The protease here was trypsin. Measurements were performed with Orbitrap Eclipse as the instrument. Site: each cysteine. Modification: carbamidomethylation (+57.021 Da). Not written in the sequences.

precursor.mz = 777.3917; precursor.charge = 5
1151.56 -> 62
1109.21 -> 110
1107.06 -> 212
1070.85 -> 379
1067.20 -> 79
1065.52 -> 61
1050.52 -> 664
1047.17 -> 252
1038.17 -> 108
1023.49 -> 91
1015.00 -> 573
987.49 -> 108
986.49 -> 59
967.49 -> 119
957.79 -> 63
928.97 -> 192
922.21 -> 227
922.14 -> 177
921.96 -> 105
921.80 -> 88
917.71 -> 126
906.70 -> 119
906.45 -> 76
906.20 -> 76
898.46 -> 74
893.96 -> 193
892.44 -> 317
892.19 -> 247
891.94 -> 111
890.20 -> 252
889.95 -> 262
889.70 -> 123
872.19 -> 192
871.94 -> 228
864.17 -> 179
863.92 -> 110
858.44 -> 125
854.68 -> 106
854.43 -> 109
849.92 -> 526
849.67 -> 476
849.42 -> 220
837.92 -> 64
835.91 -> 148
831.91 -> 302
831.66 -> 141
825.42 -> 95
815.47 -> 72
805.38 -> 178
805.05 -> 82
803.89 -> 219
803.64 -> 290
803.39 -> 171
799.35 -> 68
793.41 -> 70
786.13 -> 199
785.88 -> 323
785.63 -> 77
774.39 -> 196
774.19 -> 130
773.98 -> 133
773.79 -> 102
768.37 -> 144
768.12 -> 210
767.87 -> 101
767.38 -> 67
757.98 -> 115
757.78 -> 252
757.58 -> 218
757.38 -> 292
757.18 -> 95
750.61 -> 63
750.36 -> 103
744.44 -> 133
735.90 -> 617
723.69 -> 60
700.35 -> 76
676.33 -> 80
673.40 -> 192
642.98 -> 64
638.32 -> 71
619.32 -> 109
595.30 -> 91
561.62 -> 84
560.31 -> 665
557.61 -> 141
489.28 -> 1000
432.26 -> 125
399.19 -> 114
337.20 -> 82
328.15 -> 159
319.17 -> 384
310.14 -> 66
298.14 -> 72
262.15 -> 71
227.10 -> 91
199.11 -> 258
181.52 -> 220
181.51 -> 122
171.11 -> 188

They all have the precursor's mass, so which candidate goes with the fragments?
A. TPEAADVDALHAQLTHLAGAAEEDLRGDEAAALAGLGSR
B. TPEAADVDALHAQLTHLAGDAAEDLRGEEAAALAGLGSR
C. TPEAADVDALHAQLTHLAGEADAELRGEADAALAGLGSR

The answer is B. Matched b and y ions by option: 28 for A, 34 for B and 30 for C.

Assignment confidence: almost certain
Fragment assignments:
m/z 489.28: y5
m/z 560.31: y6
m/z 1050.52: y22(2+)
m/z 735.90: y15(2+)
m/z 1015.00: y21(2+)
m/z 319.17: y3
m/z 1070.85: b32(3+)
m/z 892.44: b17(2+)
m/z 757.38: y38(5+) isotope
m/z 199.11: b2
m/z 1047.17: b31(3+)
m/z 757.78: y38(5+) 3rd isotope
m/z 757.58: y38(5+) 2nd isotope
m/z 1107.06: y23(2+)
m/z 774.39: precursor-NH3(5+) 2nd isotope
m/z 928.97: y19(2+)
m/z 673.40: y7
m/z 171.11: a2
m/z 805.38: b24(3+) isotope
m/z 922.14: y28(3+) isotope
m/z 328.15: b3
m/z 835.91: b16(2+)
m/z 557.61: b16(3+)
m/z 744.44: y8
m/z 773.98: precursor-NH3(5+)
m/z 774.19: precursor-NH3(5+) isotope
m/z 432.26: y4
m/z 967.49: y29(3+)
m/z 399.19: b4
m/z 773.79: precursor-H2O(5+)
m/z 757.18: y38(5+)
m/z 595.30: b17(3+)
m/z 1023.49: b30(3+)
m/z 227.10: internal PE
m/z 921.80: y28(3+)
m/z 337.20: y7(2+)
m/z 805.05: b24(3+)
m/z 676.33: b20(3+)
m/z 1067.20: y32(3+)
m/z 298.14: internal PEA
m/z 815.47: y9
m/z 262.15: y2
m/z 793.41: y16(2+)
m/z 799.35: b8
m/z 767.38: b15(2+)
m/z 310.14: b3-H2O
m/z 723.69: b22(3+)
m/z 986.49: y20(2+)